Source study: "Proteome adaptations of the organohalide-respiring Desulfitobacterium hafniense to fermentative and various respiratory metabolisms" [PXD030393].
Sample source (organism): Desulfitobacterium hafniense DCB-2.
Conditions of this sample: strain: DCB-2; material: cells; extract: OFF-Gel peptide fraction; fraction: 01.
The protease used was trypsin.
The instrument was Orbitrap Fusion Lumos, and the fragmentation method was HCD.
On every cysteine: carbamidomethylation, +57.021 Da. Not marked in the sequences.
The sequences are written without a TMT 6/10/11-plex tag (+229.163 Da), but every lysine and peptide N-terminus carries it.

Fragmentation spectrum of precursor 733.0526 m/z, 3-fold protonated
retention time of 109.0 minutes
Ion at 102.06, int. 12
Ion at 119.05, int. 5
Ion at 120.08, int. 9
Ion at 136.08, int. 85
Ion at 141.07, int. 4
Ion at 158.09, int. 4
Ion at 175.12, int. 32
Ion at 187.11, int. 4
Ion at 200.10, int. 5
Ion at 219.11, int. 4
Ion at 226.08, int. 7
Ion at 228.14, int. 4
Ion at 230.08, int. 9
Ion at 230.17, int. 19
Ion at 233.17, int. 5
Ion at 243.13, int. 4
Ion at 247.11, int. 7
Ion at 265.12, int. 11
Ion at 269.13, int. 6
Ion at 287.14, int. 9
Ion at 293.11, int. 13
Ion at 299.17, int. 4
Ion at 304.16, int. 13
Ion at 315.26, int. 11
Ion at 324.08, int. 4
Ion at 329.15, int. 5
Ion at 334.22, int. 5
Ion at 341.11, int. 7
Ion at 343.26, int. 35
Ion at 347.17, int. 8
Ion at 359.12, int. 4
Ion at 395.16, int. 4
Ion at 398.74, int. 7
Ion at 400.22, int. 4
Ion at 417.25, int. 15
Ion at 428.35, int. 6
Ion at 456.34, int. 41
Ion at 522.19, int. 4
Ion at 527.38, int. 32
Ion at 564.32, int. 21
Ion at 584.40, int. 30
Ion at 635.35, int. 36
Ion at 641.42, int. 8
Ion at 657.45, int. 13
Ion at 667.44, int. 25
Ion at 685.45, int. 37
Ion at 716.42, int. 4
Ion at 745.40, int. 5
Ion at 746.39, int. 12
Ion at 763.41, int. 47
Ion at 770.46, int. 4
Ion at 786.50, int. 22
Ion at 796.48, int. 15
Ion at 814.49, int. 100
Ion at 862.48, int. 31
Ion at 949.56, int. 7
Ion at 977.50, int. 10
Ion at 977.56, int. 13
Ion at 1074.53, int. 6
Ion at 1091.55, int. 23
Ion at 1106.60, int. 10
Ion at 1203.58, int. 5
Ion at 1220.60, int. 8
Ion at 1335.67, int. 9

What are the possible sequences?
  LIAGTEYENDVQAFIER (0.99)

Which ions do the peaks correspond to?
| m/z | ion |
|---|---|
| 102.06 | imm E |
| 120.08 | imm F |
| 136.08 | imm Y |
| 158.09 | y1-NH3 |
| 175.12 | y1 |
| 200.10 | internal-QA |
| 219.11 | internal-AF |
| 228.14 | internal-VQ |
| 230.08 | internal-ND |
| 230.17 | intact tag |
| 243.13 | internal-IE |
| 265.12 | internal-EY-CO |
| 287.14 | y2-NH3 |
| 293.11 | internal-EY |
| 299.17 | internal-VQA |
| 304.16 | y2 |
| 315.26 | a1 |
| 329.15 | internal-NDV |
| 341.11 | internal-END-H2O |
| 343.26 | b1 |
| 347.17 | internal-QAF |
| 359.12 | internal-END |
| 400.22 | y3-NH3 |
| 417.25 | y3 |
| 428.35 | a2 |
| 456.34 | b2 |
| 522.19 | internal-YEND |
| 527.38 | b3 |
| 564.32 | y4 |
| 584.40 | b4 |
| 635.35 | y5 |
| 657.45 | a5 |
| 667.44 | b5-H2O |
| 685.45 | b5 |
| 745.40 | y6-H2O |
| 746.39 | y6-NH3 |
| 763.41 | y6 |
| 786.50 | a6 |
| 796.48 | b6-H2O |
| 814.49 | b6 |
| 862.48 | y7 |
| 949.56 | a7 |
| 977.50 | y8 |
| 977.56 | b7 |
| 1074.53 | y9-NH3 |
| 1091.55 | y9 |
| 1106.60 | b8 |
| 1203.58 | y10-NH3 |
| 1220.60 | y10 |
| 1335.67 | b10 |

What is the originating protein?
Leucine--tRNA ligase (leuS, B8FUR3), residues 271 to 287.

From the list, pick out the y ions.
y1, y2, y3, y4, y5, y6, y7, y8, y9 and y10.

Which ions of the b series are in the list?
b1, b2, b3, b4, b5, b6, b7, b8 and b10.